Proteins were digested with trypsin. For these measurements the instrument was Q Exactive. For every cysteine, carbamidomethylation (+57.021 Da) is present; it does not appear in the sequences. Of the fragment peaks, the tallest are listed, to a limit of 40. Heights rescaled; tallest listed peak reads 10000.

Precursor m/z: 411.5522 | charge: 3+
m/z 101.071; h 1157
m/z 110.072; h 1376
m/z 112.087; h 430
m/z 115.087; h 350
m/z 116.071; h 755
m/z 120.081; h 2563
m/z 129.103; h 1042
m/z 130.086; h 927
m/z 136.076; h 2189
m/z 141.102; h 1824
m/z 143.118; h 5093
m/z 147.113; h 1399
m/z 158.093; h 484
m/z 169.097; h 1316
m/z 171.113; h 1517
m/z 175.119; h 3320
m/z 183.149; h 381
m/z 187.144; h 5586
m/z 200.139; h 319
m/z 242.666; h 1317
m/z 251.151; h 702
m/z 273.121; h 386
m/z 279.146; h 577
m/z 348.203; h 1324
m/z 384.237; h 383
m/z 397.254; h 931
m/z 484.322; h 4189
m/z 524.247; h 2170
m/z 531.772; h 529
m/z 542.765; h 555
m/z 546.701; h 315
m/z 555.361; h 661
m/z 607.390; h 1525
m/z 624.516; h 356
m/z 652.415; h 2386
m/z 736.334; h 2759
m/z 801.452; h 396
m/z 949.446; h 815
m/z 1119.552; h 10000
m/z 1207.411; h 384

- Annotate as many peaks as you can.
  175.119 [y1 +R], 524.247 [y4 +FSD], 736.334 [y6 +PD], 949.446 [y8 +GR], 531.772 [y9 2+ +I], 1119.552 [y10 +G], 171.113 [b2 +IG], 158.093 [y1-NH3], 273.121 [y2-NH3], 143.118 [a2], 384.237 [GIGR internal], 112.087 [immonium R-NH3], 120.081 [immonium F]

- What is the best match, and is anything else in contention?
  IGIGRPDFSDR
Assignment confidence: confident

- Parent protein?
  Peptidyl-tRNA hydrolase (pth, S5ZQ20, Treponema pedis), residues 134 to 144.

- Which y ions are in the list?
  y1, y4, y6, y8, y9 and y10.

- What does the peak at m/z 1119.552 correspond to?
  At m/z 1119.552: y10, corresponding to the last 10 residues (GIGRPDFSDR), charge 1+.